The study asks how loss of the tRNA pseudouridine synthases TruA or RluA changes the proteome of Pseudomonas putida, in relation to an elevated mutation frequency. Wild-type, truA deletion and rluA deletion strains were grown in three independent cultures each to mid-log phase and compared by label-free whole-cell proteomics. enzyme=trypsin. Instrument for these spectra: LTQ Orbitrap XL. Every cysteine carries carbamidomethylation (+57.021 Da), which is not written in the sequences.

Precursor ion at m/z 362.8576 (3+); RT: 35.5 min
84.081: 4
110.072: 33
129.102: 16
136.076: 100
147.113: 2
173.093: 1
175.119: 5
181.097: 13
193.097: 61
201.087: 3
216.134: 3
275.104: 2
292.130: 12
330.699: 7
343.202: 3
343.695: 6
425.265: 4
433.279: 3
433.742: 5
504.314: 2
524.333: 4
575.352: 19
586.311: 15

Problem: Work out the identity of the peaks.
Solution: 84.081 = imm(K-NH3), 129.102 = y1-H2O, 136.076 = imm(Y), 147.113 = y1, 193.097 = a2, 216.134 = internal SK, 292.130 = internal YQ, 343.202 = y7-H2O++, 343.695 = y7-NH3++, 433.279 = y4, 433.742 = y8++, 504.314 = y5, 575.352 = y6

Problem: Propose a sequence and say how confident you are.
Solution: GYYQAAASKK (0.99)